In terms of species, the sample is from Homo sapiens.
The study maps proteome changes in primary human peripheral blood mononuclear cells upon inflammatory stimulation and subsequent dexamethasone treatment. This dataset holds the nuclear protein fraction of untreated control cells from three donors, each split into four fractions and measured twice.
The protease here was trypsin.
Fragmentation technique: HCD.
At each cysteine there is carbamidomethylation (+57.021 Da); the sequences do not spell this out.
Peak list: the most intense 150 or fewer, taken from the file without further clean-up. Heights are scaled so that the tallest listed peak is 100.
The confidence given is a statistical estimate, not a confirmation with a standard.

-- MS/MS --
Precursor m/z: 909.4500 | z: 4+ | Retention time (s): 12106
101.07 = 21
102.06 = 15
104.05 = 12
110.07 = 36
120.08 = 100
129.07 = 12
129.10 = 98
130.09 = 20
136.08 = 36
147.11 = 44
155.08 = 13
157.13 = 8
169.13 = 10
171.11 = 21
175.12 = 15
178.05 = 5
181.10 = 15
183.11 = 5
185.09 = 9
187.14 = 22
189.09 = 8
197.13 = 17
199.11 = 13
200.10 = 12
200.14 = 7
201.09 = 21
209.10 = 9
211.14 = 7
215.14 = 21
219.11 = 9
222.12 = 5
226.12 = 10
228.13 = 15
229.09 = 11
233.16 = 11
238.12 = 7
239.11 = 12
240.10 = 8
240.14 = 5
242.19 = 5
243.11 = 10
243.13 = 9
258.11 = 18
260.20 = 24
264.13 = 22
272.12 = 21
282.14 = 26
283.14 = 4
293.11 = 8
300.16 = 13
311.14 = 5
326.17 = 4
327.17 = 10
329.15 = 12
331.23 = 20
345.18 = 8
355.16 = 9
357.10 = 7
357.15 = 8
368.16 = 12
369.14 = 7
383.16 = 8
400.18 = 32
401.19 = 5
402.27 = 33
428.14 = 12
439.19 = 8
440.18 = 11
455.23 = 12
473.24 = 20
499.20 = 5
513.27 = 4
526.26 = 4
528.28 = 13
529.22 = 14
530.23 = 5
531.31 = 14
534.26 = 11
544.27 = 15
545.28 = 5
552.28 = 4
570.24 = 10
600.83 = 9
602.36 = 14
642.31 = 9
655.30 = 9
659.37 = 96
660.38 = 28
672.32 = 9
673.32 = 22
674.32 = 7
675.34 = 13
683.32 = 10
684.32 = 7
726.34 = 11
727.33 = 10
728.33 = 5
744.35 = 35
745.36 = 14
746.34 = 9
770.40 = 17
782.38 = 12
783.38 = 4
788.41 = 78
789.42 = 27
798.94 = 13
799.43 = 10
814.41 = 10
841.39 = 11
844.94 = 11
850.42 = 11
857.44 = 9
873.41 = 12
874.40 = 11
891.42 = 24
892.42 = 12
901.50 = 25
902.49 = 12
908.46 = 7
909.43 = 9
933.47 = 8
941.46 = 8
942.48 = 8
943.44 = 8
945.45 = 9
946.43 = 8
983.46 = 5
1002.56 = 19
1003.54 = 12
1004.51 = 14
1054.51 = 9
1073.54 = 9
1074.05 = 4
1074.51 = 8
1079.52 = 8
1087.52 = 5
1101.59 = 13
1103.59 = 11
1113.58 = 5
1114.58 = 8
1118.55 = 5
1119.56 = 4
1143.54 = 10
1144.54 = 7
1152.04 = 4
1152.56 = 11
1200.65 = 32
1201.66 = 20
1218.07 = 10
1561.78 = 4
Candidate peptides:
- DTKQAEAFLNNQEYVLAHTEMPTTLEGAEAAIK as its M+1 isotope, probability 0.60
- DTKQAEAFLNN(+0.98)QEYVLAHTEMPTTLEGAEAAIK, probability 0.10
- DTKQAEAFLN(+0.98)NQEYVLAHTEMPTTLEGAEAAIK, probability 0.10
- DTKQAEAFLNNQ(+0.98)EYVLAHTEMPTTLEGAEAAIK, probability 0.05
Protein match: Spectrin beta chain, non-erythrocytic 1 (SPTBN1, Q01082)
Location: 1177-1209
Annotated peaks for the first candidate: immonium Q (101.07), immonium E (102.06), immonium M (104.05), immonium H (110.07), immonium F (120.08), int. GA (129.07), y1-H2O (129.10), y1-NH3 (130.09), immonium Y (136.08), y1 (147.11), int. PT-CO (171.11), int. PT-H2O (181.10), int. TL-CO (187.14), a2 (189.09), int. TL-H2O (197.13), int. PT (199.11), int. QA (200.10), int. LN-CO (200.14), int. AE (201.09), int. AH (209.10), int. TL (215.14), int. AF (219.11), int. LN (228.13), int. NN (229.09), int. HT (239.11), int. QE-H2O (240.10), y2-H2O (242.19), int. NQ (243.11), int. LE (243.13), int. QE (258.11), y2 (260.20), int. AEA (272.12), int. PTT-H2O (282.14), int. EY (293.11), int. PTT (300.16), int. QAE-H2O (311.14), b3-H2O (327.17), int. QAE (329.15), y3 (331.23), b3 (345.18), int. NNQ (357.15), int. HTE (368.16), int. QAEA (400.18), int. QAEA isotope (401.19), y4 (402.27), int. AHTE (439.19), b4-H2O (455.23), b4 (473.24), int. HTEM (499.20), b5-H2O (526.26), y5 (531.31), b5 (544.27), b5 isotope (545.28), y12++ (600.83), y6 (602.36), b6-H2O (655.30), y7 (659.37), y7 isotope (660.38), b12-NH3++ (672.32), b6 (673.32), b6 isotope (674.32), b7-H2O (726.34), b7-NH3 (727.33), b7 (744.35), b7 isotope (745.36), y8-H2O (770.40), y8 (788.41), y8 isotope (789.42), b8-H2O (873.41), b8-NH3 (874.40), b8 (891.42), b8 isotope (892.42), y9 (901.50), y18-NH3++ (933.47), y10 (1002.56), b9 (1004.51), b19++ (1087.52), y11 (1103.59), b10 (1118.55), b10 isotope (1119.56), b20-NH3++ (1143.54), y12 (1200.65), y12 isotope (1201.66), y15 (1561.78)